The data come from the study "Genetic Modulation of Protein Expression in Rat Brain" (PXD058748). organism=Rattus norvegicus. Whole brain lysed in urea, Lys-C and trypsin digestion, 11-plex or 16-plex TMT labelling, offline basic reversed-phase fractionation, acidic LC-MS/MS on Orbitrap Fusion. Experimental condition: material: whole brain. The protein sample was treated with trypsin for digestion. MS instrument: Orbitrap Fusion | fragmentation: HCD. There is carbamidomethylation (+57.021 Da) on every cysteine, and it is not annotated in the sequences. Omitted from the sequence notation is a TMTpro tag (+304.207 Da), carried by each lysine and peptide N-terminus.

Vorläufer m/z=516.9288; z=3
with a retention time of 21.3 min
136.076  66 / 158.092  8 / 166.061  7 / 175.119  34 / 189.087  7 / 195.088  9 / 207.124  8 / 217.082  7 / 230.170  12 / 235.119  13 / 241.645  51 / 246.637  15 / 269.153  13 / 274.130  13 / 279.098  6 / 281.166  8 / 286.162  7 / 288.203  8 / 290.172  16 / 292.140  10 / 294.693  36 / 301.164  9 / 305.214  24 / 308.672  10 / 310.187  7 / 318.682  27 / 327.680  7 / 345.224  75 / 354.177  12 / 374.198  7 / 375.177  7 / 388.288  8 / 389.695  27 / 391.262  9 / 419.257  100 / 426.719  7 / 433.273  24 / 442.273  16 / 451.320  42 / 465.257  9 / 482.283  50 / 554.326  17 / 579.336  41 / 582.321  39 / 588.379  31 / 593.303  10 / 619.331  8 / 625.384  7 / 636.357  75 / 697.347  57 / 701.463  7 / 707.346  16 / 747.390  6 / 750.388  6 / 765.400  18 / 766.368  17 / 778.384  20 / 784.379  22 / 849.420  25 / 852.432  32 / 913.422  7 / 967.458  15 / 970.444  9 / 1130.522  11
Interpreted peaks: immonium Y (136.076), y(1)-NH3 (158.092), y(1) (175.119), int. SE-CO (189.087), int. HG (195.088), int. PH-CO (207.124), int. SE (217.082), int. PH (235.119), y(4) 2+ (241.645), int. YD (279.098), y(2) (288.203), y(5) 2+ (290.172), int. GPH (292.140), whole tag (305.214), y(6) 2+ (318.682), y(3) (345.224), y(7)-H2O 2+ (374.198), a(1) (391.262), b(1) (419.257), y(8) 2+ (426.719), y(4)-NH3 (465.257), y(4) (482.283), a(2) (554.326), y(5) (579.336), b(2) (582.321), y(6)-NH3 (619.331), y(6) (636.357), b(3) (697.347), y(7)-H2O (747.390), y(7) (765.400), b(4)-H2O (766.368), b(4) (784.379), y(8) (852.432), b(5) (913.422), y(9) (967.458), b(6) (970.444), y(10) (1130.522)
Likeliest peptide: NYDSEGPHGLR - almost certain, 99%
Formula: C60[13C]7H102N18[15N]2O22 | Theoretical neutral mass: 1547.7653 Da | Cleavages seen: 10 of 10 | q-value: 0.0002 | Protein match: Gamma-glutamylaminecyclotransferase (Ggact, Q4KM86) | Position in protein: 132-142 | Protein's organism: Rattus norvegicus